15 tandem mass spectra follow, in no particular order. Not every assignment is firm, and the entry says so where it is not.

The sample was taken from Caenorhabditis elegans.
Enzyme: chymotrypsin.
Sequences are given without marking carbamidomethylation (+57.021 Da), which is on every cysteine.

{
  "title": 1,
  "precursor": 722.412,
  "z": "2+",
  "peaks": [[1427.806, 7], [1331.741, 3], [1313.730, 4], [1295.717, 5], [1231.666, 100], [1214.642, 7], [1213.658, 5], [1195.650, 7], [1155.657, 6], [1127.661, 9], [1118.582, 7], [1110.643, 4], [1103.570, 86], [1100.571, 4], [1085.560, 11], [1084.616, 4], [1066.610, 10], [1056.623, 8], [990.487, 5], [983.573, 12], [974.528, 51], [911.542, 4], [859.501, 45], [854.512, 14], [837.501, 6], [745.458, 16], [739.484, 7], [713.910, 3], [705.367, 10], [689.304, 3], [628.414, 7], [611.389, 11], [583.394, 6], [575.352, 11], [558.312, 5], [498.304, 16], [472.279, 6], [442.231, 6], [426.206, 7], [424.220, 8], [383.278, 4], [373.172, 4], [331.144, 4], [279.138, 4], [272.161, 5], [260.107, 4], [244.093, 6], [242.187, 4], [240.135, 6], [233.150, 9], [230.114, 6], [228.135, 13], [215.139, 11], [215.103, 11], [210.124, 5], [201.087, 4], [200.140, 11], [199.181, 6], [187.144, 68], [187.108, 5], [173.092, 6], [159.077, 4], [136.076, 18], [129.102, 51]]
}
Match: LLRDIKDQTAGTL (probable)
Protein's organism: Caenorhabditis elegans; Measured neutral mass: 1442.809 Da; Termini: one end was not made by the enzyme
Fragment annotation: {"498.304": "b_4", "854.512": "b_7", "611.389": "b_5", "215.139": "y_2-H2O", "233.150": "y_2", "739.484": "b_6", "583.394": "a_5", "199.181": "a_2", "272.161": "y_3-H2O", "383.278": "b_3"}

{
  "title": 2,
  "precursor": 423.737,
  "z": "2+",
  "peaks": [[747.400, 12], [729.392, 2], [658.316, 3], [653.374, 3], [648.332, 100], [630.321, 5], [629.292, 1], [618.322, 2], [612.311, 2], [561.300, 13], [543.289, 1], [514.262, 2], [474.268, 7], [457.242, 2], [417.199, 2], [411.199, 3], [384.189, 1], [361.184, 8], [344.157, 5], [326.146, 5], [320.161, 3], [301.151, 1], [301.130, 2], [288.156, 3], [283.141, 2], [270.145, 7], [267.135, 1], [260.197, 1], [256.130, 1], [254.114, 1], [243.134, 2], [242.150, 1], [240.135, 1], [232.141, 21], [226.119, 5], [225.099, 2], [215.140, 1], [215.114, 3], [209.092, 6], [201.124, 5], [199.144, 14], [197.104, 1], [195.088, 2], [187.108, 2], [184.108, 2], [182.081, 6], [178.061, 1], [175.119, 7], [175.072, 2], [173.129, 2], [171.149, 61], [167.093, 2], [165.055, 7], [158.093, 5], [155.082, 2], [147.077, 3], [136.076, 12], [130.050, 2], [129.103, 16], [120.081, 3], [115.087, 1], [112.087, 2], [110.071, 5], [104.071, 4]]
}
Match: VVSSIEGR (confident)
Protein's organism: Caenorhabditis elegans; Measured neutral mass: 845.459 Da; Termini: one end was not made by the enzyme
Fragment annotation: {"648.332": "y_6", "171.149": "a_2", "232.141": "y_2", "199.144": "b_2", "561.300": "y_5", "747.400": "y_7", "361.184": "y_3", "175.119": "y_1", "270.145": "int. SSI-H2O", "474.268": "y_4", "630.321": "y_6-H2O", "158.093": "y_1-NH3", "344.157": "y_3-NH3", "201.124": "int. SI", "215.114": "y_2-NH3", "147.077": "int. SS-CO", "288.156": "int. SSI", "243.134": "int. IE", "173.129": "int. SI-CO", "417.199": "int. SSIE", "175.072": "int. SS", "187.108": "int. VS", "112.087": "imm R-NH3", "729.392": "y_7-H2O", "457.242": "y_4-NH3", "543.289": "y_5-H2O", "215.140": "int. IE-CO"}

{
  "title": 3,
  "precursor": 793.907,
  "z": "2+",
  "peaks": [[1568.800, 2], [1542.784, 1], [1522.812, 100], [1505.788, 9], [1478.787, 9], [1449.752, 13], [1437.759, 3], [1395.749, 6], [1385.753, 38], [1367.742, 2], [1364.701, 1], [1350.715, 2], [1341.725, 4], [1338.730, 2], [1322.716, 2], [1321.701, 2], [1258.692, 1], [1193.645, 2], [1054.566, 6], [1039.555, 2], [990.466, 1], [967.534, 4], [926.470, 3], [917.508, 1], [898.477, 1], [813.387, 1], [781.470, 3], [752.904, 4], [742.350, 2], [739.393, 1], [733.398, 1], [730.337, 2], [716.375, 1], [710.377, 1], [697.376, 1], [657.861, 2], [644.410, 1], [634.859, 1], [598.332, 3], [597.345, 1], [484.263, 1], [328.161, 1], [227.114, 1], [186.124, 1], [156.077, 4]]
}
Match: TM[Oxidation]QRSGEAIIRTAH (probable)
Protein's organism: Caenorhabditis elegans; Measured neutral mass: 1585.799 Da; Termini: one end was not made by the enzyme
Fragment annotation: {"1054.566": "y_10", "156.077": "y_1", "967.534": "y_9", "781.470": "y_7", "926.470": "b_9-CH4SO", "1338.730": "y_12", "1367.742": "b_13-CH4SO", "1039.555": "b_10-CH4SO", "1321.701": "y_12-NH3", "742.350": "b_7-CH4SO", "1193.645": "y_11-NH3", "813.387": "b_8-CH4SO", "716.375": "b_13++", "328.161": "y_3", "227.114": "y_2", "484.263": "y_4", "990.466": "b_9", "597.345": "y_5"}

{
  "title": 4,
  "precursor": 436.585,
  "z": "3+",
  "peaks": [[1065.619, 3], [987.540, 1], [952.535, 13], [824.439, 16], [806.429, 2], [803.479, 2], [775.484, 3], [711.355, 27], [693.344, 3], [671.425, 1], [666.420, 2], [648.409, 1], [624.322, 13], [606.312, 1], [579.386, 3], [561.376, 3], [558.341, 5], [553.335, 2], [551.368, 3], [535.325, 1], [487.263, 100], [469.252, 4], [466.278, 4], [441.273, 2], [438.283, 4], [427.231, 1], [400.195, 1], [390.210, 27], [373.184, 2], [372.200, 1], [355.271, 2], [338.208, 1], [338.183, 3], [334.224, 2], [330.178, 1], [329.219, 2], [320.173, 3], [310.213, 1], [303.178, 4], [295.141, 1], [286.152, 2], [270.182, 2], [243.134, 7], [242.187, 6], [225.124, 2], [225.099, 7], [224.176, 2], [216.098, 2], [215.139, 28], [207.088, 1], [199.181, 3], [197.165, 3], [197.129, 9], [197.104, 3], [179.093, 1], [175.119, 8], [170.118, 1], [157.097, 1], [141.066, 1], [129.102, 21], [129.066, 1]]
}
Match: ELIKISHPSQR (confident)
Protein's organism: Caenorhabditis elegans; Measured neutral mass: 1306.733 Da; Termini: one end was not made by the enzyme
Fragment annotation: {"487.263": "y_4", "215.139": "a_2", "711.355": "y_6", "390.210": "y_3", "824.439": "y_7", "952.535": "y_8", "624.322": "y_5", "175.119": "y_1", "225.099": "int. SH", "243.134": "b_2", "242.187": "int. IK", "466.278": "int. KISH", "469.252": "y_4-H2O", "303.178": "y_2", "197.104": "int. SH-CO", "338.183": "int. ISH", "693.344": "y_6-H2O", "579.386": "b_5-H2O", "320.173": "int. ISH-H2O", "1065.619": "y_9", "225.124": "b_2-H2O", "373.184": "y_3-NH3", "286.152": "y_2-NH3", "666.420": "b_6-H2O", "216.098": "int. SQ", "355.271": "int. LIK", "806.429": "y_7-H2O", "329.219": "int. KIS", "803.479": "b_7-H2O", "338.208": "b_3-H2O", "606.312": "y_5-H2O", "207.088": "int. SH-H2O", "372.200": "y_3-H2O"}

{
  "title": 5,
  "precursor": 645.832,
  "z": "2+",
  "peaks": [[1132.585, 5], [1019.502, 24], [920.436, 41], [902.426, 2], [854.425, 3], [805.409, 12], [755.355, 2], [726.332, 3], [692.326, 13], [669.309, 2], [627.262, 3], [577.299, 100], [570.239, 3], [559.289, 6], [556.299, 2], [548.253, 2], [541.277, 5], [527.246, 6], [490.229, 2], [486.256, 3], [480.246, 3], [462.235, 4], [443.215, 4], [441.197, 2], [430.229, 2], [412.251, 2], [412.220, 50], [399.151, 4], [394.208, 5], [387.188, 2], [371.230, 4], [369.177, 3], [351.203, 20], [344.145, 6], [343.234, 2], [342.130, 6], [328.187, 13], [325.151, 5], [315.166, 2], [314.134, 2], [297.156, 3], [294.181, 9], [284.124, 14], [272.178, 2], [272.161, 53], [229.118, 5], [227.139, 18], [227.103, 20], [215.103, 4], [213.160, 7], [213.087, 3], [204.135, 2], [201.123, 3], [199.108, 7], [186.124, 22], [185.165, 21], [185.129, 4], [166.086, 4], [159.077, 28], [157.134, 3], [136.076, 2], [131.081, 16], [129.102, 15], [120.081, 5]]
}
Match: SALVDLDPEGKF (confident)
Protein's organism: Caenorhabditis elegans; Measured neutral mass: 1289.649 Da; Termini: one end was not made by the enzyme
Fragment annotation: {"577.299": "y_5", "272.161": "b_3", "412.220": "int. PEGK", "920.436": "y_8", "159.077": "b_2", "1019.502": "y_9", "186.124": "int. GK", "185.165": "int. LV-CO", "351.203": "y_3", "227.103": "int. PE", "131.081": "a_2", "284.124": "int. PEG", "692.326": "y_6", "328.187": "int. LVD", "805.409": "y_7", "294.181": "y_2", "213.160": "int. LV", "199.108": "int. PE-CO", "342.130": "int. DPE", "559.289": "y_5-H2O", "344.145": "int. DLD", "229.118": "int. DL", "1132.585": "y_10", "120.081": "imm F", "443.215": "int. VDLD", "399.151": "int. DPEG", "166.086": "y_1", "215.103": "int. VD", "371.230": "b_4", "185.129": "int. AL", "462.235": "y_4-H2O", "480.246": "y_4", "213.087": "int. DP", "201.123": "int. DL-CO", "297.156": "int. EGK-H2O", "486.256": "b_5", "157.134": "int. AL-CO", "902.426": "y_8-H2O", "343.234": "a_4", "315.166": "int. EGK", "441.197": "int. DLDP"}

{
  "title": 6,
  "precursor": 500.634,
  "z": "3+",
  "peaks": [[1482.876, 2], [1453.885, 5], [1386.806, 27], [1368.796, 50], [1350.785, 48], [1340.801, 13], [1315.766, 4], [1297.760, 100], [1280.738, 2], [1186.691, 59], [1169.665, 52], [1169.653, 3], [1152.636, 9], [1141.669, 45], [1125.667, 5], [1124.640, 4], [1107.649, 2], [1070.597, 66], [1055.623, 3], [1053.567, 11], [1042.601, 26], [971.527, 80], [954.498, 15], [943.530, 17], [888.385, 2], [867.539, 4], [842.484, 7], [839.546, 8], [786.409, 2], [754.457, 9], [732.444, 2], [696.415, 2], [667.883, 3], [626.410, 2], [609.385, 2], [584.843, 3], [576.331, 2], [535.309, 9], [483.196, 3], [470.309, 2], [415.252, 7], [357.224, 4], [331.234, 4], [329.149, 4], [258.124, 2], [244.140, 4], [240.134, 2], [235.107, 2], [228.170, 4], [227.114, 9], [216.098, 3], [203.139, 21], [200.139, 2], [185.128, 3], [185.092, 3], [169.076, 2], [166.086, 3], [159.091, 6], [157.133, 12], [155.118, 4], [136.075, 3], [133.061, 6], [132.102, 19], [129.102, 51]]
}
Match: SRIIRSEEVVKAI (confident)
Protein's organism: Caenorhabditis elegans; Measured neutral mass: 1498.880 Da; Termini: one end was not made by the enzyme
Fragment annotation: {"1297.760": "b_11", "971.527": "b_8", "1070.597": "b_9", "1169.665": "b_10", "1368.796": "b_12", "1350.785": "b_12-H2O", "1141.669": "a_10", "1042.601": "a_9", "203.139": "y_2", "132.102": "y_1", "943.530": "a_8", "954.498": "b_8-NH3", "1340.801": "a_12", "1053.567": "b_9-NH3", "227.114": "b_2-NH3", "1152.636": "b_10-NH3", "842.484": "b_7", "1125.667": "y_10-H2O", "331.234": "y_3", "244.140": "b_2", "357.224": "b_3", "228.170": "int. VK", "185.128": "y_2-H2O", "609.385": "b_5-NH3", "1280.738": "b_11-NH3", "696.415": "b_6-NH3", "576.331": "b_10-H2O++", "200.139": "int. KA", "470.309": "b_4", "626.410": "b_5"}

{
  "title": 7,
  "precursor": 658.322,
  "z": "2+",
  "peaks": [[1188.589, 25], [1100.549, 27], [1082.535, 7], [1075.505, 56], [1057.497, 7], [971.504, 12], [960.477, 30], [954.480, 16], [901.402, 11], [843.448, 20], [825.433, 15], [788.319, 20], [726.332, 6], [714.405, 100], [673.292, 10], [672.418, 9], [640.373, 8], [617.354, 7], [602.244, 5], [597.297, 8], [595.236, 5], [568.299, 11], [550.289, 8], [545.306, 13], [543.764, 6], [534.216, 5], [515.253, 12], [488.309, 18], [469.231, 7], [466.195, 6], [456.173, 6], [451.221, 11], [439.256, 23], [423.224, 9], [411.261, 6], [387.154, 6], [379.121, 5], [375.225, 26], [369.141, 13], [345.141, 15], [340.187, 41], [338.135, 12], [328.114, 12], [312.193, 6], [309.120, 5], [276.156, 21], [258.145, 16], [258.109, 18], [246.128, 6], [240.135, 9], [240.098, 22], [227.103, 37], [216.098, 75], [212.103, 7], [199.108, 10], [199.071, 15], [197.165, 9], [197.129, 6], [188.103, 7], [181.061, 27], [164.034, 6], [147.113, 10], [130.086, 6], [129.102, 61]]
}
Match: SQEQEPEIVEK (confident)
Protein's organism: Caenorhabditis elegans; Measured neutral mass: 1314.629 Da; Termini: one end was not made by the enzyme
Fragment annotation: {"714.405": "y_6", "216.098": "b_2", "129.102": "y_1-H2O", "340.187": "int. PEI", "227.103": "int. EP", "1100.549": "y_9", "375.225": "y_3", "439.256": "int. PEIV", "240.098": "int. QE-H2O", "276.156": "y_2", "843.448": "y_7", "488.309": "y_4", "258.109": "int. QE", "954.480": "y_8-NH3", "258.145": "y_2-H2O", "345.141": "b_3", "199.071": "b_2-NH3", "825.433": "y_7-H2O", "369.141": "int. EQE-H2O", "971.504": "y_8", "328.114": "b_3-NH3", "568.299": "int. PEIVE", "199.108": "int. EP-CO", "147.113": "y_1", "188.103": "a_2", "1082.535": "y_9-H2O", "469.231": "int. EPEI", "617.354": "y_5", "456.173": "b_4-NH3", "387.154": "int. EQE", "130.086": "y_1-NH3", "602.244": "b_5"}

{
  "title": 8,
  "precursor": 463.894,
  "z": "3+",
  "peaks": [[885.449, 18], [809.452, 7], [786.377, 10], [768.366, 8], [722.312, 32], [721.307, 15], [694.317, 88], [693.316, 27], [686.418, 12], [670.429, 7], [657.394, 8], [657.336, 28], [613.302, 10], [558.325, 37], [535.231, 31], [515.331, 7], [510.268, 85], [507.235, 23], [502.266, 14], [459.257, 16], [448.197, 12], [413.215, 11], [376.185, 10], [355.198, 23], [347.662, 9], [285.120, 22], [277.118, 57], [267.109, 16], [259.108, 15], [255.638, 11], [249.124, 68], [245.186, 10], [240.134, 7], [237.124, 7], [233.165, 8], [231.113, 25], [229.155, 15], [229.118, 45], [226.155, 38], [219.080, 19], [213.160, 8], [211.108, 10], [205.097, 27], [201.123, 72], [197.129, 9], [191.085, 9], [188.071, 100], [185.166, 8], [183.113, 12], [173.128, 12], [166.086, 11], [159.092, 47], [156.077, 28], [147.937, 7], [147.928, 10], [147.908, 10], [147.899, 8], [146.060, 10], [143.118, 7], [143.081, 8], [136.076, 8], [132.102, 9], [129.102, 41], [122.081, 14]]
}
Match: VEFEVEFPKEH (confident)
Protein's organism: Caenorhabditis elegans; Measured neutral mass: 1388.660 Da; Termini: one end was not made by the enzyme
Fragment annotation: {"510.268": "y_4", "201.123": "a_2", "229.118": "b_2", "156.077": "y_1", "657.336": "y_5", "355.198": "int. PKE", "285.120": "y_2", "885.449": "y_7", "267.109": "y_2-H2O", "502.266": "int. EFPK", "255.638": "y_4++", "413.215": "y_3", "786.377": "y_6", "376.185": "b_3", "211.108": "b_2-H2O", "768.366": "y_6-H2O"}

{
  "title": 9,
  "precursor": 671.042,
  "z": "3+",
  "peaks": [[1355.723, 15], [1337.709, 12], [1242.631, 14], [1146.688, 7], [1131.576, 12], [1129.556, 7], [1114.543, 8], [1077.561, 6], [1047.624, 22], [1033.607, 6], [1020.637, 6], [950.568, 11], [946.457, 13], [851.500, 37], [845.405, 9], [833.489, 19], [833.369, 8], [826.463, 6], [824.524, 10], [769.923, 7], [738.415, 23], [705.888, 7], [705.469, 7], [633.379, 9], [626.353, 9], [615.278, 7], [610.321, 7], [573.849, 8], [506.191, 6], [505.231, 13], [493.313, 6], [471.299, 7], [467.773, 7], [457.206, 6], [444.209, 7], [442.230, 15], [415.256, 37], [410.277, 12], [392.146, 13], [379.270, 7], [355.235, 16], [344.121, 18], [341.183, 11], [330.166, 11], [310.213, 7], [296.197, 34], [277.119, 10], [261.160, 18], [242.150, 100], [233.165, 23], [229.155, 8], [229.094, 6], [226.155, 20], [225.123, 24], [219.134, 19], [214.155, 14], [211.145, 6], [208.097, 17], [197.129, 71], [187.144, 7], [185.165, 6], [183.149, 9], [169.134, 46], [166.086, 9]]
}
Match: IQLFEDPKDTPAKIPVVT (probable)
Protein's organism: Caenorhabditis elegans; Measured neutral mass: 2010.104 Da; Termini: one end was not made by the enzyme
Fragment annotation: {"242.150": "b_2", "415.256": "y_4", "296.197": "int. PVV", "225.123": "b_2-NH3", "219.134": "y_2", "355.235": "b_3", "442.230": "int. PKDT", "214.155": "a_2", "392.146": "int. FED", "505.231": "int. LFED", "410.277": "int. PAKI", "341.183": "int. DPK", "824.524": "y_8", "633.379": "y_12++", "610.321": "int. PKDTPA", "310.213": "int. IPV"}

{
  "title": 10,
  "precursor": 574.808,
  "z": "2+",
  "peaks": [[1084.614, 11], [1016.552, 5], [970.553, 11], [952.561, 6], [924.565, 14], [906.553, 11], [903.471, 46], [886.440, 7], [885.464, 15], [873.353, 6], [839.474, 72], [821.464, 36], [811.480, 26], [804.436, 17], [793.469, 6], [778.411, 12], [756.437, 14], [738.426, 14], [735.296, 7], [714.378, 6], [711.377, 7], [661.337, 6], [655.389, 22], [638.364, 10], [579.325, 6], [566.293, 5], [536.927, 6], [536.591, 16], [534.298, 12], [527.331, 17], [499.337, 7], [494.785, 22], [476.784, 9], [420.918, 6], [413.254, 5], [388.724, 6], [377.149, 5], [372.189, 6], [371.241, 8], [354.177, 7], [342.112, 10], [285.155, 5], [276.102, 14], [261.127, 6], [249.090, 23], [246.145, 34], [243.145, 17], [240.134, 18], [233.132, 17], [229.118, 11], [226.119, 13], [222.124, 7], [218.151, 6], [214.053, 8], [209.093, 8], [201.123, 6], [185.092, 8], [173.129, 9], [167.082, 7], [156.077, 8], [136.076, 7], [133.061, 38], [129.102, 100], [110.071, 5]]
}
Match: KNKGVQTM[Oxidation]IN (confident)
Protein's organism: Caenorhabditis elegans; Measured neutral mass: 1147.601 Da; Termini: one end was not made by the enzyme
Fragment annotation: {"839.474": "b_8-CH4SO", "903.471": "b_8", "133.061": "y_1", "246.145": "y_2", "655.389": "b_6", "243.145": "b_2", "527.331": "b_5", "885.464": "b_8-H2O", "756.437": "b_7", "738.426": "b_7-H2O", "226.119": "b_2-NH3", "229.118": "y_2-NH3", "638.364": "b_6-NH3", "371.241": "b_3", "886.440": "b_8-NH3", "499.337": "a_5", "714.378": "y_7-CH4SO", "952.561": "b_9-CH4SO", "1016.552": "b_9", "566.293": "prec-NH3++", "285.155": "int. GVQ", "377.149": "int. QTM[Oxidation]", "413.254": "int. KGVQ"}

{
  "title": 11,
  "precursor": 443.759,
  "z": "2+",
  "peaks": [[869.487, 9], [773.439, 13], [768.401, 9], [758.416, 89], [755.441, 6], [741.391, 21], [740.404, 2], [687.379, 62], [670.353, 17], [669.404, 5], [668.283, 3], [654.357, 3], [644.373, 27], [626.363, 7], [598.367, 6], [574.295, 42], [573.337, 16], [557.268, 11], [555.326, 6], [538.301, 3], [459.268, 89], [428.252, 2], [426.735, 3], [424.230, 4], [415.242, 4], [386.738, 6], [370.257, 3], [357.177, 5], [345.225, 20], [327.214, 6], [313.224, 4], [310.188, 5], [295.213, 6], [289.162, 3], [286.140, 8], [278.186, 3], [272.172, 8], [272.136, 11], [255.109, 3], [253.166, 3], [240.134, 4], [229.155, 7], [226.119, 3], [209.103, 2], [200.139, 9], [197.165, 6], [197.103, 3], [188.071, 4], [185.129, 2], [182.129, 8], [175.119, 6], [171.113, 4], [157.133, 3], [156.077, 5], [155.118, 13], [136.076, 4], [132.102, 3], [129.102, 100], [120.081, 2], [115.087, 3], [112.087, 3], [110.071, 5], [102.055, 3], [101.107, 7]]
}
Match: KALDGLRN (likely); else KAIDGLRN (unlikely)
Leucine and isoleucine cannot be told apart here.
Measured neutral mass: 885.503 Da
Fragment annotation (best match): {"758.416": "y_7", "459.268": "y_4", "687.379": "y_6", "574.295": "y_5", "741.391": "y_7-NH3", "670.353": "y_6-NH3", "272.136": "y_2-NH3", "557.268": "y_5-NH3", "200.139": "b_2", "286.140": "int. LDG", "182.129": "b_2-H2O", "101.107": "a_1", "295.213": "b_3-H2O", "327.214": "int. GLR", "357.177": "int. ALDG", "313.224": "b_3", "171.113": "int. GL", "157.133": "int. AL-CO", "289.162": "y_2", "112.087": "imm R-NH3", "428.252": "b_4", "740.404": "y_7-H2O", "185.129": "int. AL"}

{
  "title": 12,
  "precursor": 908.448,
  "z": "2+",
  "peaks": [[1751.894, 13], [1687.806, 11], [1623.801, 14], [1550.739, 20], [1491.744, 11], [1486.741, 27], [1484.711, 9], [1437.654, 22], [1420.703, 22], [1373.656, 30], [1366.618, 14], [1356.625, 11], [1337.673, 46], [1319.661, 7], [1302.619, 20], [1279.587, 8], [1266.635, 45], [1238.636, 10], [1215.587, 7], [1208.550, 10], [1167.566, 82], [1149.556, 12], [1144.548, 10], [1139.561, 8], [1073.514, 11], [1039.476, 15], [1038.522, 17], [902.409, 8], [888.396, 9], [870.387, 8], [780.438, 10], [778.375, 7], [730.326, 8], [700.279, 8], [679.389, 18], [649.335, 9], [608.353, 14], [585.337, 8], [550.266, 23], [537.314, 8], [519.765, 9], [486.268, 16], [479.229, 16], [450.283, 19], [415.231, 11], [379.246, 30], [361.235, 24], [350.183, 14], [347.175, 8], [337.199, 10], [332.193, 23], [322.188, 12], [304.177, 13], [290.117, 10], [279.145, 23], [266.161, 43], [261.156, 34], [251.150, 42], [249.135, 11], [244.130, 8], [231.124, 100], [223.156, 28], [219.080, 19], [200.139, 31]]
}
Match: KHLASAATEEEVAM[Oxidation]AKN (confident)
Protein's organism: Caenorhabditis elegans; Measured neutral mass: 1814.881 Da; Termini: one end was not made by the enzyme
Fragment annotation: {"1167.566": "b_11", "1337.673": "b_13", "1266.635": "b_12", "266.161": "b_2", "251.150": "int. HL", "261.156": "y_2", "200.139": "int. AK", "379.246": "b_3", "1373.656": "y_14-CH4SO", "223.156": "int. HL-CO", "1486.741": "y_15-CH4SO", "361.235": "b_3-H2O", "332.193": "y_3", "550.266": "y_5", "1437.654": "y_14", "1420.703": "b_14-CH4SO", "1550.739": "y_15", "1302.619": "y_13-CH4SO", "219.080": "int. AM[Oxidation]", "450.283": "b_4", "679.389": "b_7", "1038.522": "b_10", "479.229": "y_4", "486.268": "y_5-CH4SO", "1366.618": "y_13", "608.353": "b_6", "1623.801": "y_16-CH4SO", "322.188": "int. HLA", "1149.556": "b_11-H2O", "1687.806": "y_16", "415.231": "y_4-CH4SO", "1491.744": "b_15-CH4SO", "249.135": "b_2-NH3", "1073.514": "y_10-CH4SO", "1144.548": "y_11-CH4SO", "290.117": "int. AM[Oxidation]A", "1238.636": "a_12", "780.438": "b_8", "1208.550": "y_11", "1484.711": "b_14", "649.335": "y_6", "519.765": "b_10++", "1279.587": "y_12", "537.314": "b_5", "347.175": "int. M[Oxidation]AK", "585.337": "y_6-CH4SO", "244.130": "y_2-NH3", "1215.587": "y_12-CH4SO", "778.375": "y_7", "1319.661": "b_13-H2O"}

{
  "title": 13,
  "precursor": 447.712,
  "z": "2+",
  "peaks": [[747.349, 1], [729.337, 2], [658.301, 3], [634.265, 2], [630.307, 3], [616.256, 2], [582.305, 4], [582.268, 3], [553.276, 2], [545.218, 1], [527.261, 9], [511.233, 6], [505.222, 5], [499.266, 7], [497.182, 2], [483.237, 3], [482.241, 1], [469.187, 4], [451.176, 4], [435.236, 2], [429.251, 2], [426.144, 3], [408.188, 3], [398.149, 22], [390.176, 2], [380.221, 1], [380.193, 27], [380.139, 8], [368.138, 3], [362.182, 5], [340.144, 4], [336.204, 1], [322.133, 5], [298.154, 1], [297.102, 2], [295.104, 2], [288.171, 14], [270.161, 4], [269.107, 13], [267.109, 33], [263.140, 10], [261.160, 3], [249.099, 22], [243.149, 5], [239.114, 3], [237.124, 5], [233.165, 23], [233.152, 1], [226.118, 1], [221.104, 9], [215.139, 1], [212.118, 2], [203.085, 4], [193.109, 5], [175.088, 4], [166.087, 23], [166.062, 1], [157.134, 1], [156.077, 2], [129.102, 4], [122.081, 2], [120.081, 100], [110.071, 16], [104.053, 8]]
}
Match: FLEHMAF (confident)
Protein's organism: Caenorhabditis elegans; Measured neutral mass: 893.409 Da; Termini: one end was not made by the enzyme
Fragment annotation: {"120.081": "imm F", "267.109": "int. EH", "380.193": "int. LEH", "166.087": "y_1", "233.165": "a_2", "249.099": "int. EH-H2O", "398.149": "int. EHM", "110.071": "imm H", "269.107": "int. HM", "527.261": "b_4", "380.139": "int. EHM-H2O", "104.053": "imm M", "499.266": "a_4", "511.233": "int. LEHM", "237.124": "y_2", "243.149": "b_2-H2O", "505.222": "y_4", "362.182": "int. LEH-H2O", "469.187": "int. EHMA", "203.085": "int. MA", "340.144": "int. HMA", "658.301": "b_5", "239.114": "int. EH-CO", "261.160": "b_2", "630.307": "a_5", "634.265": "y_5", "729.337": "b_6", "616.256": "y_5-H2O", "747.349": "y_6"}

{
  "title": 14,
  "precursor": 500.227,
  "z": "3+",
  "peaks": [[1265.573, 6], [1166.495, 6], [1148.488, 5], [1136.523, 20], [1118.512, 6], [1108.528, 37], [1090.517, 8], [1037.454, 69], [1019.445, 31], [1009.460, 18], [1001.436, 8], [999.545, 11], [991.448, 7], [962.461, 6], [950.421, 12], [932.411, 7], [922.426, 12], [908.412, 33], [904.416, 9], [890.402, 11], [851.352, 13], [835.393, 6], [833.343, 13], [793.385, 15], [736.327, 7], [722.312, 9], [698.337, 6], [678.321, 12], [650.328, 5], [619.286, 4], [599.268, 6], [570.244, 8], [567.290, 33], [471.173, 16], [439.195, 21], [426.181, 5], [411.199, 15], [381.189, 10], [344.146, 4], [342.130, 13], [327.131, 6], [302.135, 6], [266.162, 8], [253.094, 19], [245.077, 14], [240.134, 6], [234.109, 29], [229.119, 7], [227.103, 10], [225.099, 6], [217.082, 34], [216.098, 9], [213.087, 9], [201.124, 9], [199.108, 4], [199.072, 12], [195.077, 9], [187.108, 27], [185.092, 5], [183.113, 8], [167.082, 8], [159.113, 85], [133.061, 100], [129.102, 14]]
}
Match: SVDHKPEDEVETN (confident)
Protein's organism: Caenorhabditis elegans; Measured neutral mass: 1497.659 Da; Termini: one end was not made by the enzyme
Fragment annotation: {"133.061": "y_1", "159.113": "a_2", "1037.454": "b_9", "1108.528": "a_10", "217.082": "y_2-NH3", "567.290": "b_5", "908.412": "b_8", "1019.445": "b_9-H2O", "234.109": "y_2", "187.108": "b_2", "439.195": "b_4", "1136.523": "b_10", "253.094": "int. DH", "1009.460": "a_9", "471.173": "int. PEDE", "793.385": "b_7", "411.199": "a_4", "245.077": "int. ED", "342.130": "int. PED", "890.402": "b_8-H2O", "227.103": "int. PE", "381.189": "int. DHK", "201.124": "int. EV-CO", "216.098": "y_2-H2O", "570.244": "int. PEDEV", "266.162": "int. HK", "229.119": "int. EV", "1265.573": "b_11", "302.135": "b_3", "599.268": "y_10++", "225.099": "int. DH-CO", "1118.512": "b_10-H2O", "344.146": "int. DEV", "199.108": "int. PE-CO"}

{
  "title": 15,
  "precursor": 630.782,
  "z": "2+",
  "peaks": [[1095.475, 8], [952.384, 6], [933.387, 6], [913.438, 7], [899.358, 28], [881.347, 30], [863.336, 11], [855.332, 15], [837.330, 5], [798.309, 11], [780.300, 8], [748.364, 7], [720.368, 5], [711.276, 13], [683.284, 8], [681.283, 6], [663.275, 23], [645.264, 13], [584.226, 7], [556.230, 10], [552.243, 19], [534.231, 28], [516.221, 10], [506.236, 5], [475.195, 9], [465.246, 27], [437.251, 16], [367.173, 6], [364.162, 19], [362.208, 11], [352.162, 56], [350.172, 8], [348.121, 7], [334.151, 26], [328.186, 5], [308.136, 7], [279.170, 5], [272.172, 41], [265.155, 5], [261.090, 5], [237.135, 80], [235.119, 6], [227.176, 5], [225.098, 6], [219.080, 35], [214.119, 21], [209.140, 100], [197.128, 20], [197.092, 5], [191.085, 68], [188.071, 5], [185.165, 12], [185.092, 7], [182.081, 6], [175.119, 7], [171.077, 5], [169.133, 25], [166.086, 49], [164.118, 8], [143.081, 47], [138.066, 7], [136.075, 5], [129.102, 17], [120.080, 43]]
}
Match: SMEPEHSTPVF (confident)
Protein's organism: Caenorhabditis elegans; Measured neutral mass: 1259.549 Da; Termini: one end was not made by the enzyme
Fragment annotation: {"191.085": "a_2", "166.086": "y_1", "120.080": "imm F", "219.080": "b_2", "881.347": "b_8-H2O", "899.358": "b_8", "364.162": "int. PEH", "552.243": "int. PEHST", "711.276": "b_6", "362.208": "y_3", "798.309": "b_7", "1095.475": "b_10", "683.284": "a_6", "780.300": "b_7-H2O", "348.121": "b_3", "913.438": "y_8", "265.155": "y_2"}